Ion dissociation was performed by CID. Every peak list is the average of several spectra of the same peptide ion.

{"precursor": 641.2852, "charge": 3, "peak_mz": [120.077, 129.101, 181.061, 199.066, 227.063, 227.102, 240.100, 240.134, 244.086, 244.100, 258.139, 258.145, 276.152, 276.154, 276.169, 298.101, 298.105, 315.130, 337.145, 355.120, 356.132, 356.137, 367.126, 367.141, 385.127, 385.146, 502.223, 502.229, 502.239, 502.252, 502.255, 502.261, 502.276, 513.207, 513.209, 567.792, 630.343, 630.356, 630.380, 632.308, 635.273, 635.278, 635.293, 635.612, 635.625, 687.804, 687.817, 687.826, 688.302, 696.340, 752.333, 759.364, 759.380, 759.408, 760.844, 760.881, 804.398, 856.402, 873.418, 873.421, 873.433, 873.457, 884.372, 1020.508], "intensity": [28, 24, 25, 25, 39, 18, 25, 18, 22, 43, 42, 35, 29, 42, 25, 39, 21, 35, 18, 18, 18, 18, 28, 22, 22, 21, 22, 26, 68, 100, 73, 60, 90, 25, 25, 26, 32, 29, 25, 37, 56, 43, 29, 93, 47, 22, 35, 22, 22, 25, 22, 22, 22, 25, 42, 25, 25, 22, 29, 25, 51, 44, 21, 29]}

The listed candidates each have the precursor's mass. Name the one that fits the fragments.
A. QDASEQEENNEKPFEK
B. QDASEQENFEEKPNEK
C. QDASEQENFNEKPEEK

The answer is C, QDASEQENFNEKPEEK.

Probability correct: 0.99
Peak labels: y4 = 502.252, precursor-17(3+) = 635.612, y8-17(2+) = 502.239, y7 = 873.433, precursor-18(3+) = 635.278, y2 = 276.154, y12(2+) = 760.844, b2-17 = 227.063, y10(2+) = 632.308, y2-18 = 258.145, b3 = 315.130, y11-17(2+) = 687.817, y5 = 630.343, y8 = 1020.508, y9(2+) = 567.792, b5-18 = 513.207, y11(2+) = 696.340, y1-18 = 129.101, b2 = 244.086, b4-17 = 385.127, y12-17(2+) = 752.333, y6 = 759.380, y7-17 = 856.402, b3-17 = 298.105, b8-18 = 884.372, PE internal = 227.102